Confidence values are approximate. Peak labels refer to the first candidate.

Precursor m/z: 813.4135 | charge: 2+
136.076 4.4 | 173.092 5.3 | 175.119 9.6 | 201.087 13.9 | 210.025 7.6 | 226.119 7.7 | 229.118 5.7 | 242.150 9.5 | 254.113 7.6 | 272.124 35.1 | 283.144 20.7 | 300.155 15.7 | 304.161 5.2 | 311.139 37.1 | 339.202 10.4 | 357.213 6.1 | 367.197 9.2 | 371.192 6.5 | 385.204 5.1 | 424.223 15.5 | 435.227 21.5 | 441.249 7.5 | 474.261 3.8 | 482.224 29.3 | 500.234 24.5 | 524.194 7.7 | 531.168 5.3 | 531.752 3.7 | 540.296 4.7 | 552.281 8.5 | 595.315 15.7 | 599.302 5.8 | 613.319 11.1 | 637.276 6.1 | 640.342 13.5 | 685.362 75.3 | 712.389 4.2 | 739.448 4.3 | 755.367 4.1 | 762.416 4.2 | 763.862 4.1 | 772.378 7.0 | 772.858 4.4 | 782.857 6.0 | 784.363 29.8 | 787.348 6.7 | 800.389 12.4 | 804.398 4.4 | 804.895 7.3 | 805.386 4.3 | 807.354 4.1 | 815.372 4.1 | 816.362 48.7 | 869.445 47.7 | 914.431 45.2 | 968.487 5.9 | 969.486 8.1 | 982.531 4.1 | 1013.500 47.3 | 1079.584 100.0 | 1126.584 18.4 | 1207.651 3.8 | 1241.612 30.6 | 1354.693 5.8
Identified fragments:
- y1 +R, 175.119
- y2 +T[+27.9949], 304.161
- y4 +GI, 474.261
- y6 +PN, 685.362
- y7 +D, 800.389
- y8 +N, 914.431
- y9 +V, 1013.500
- y10 +I, 1126.584
- y11 +D, 1241.612
- y12 +L, 1354.693
- b2 +EA, 201.087
- b3 +A, 272.124
- b4 +L, 385.204
- b5 +D, 500.234
- b6 +I, 613.319
- b7 +V, 712.389
- b3-H2O, 254.113
- b4-H2O, 367.197
- b5-H2O, 482.224
- a2, 173.092
- a4, 357.213
- parent-H2O²⁺, 804.398
- parent-NH3²⁺, 804.895
- int(LD), 229.118
- int(ALD), 300.155
- int(AALD), 371.192
Proposed sequence: EAALDIVNDPNGIT[+27.9949]R
Match confidence: probable
Also possible: -
Mods: formylation on T14 | Chemical formula: C68H112N20O26 | Monoisotopic mass: 1624.8057 Da | Precursor error: +4.2 ppm | Explained intensity: 46% | Backbone bonds with an ion: 11 of 14 | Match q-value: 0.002 | Taxon: Synechocystis sp.

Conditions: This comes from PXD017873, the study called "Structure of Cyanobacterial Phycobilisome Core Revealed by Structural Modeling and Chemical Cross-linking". Origin (species): Synechocystis sp. PCC 6803 substr. GT-S. Sample details: treatment: BS3 chemical cross-linking. The protein sample was treated with trypsin for digestion. Acquisition was done on Q Exactive HF.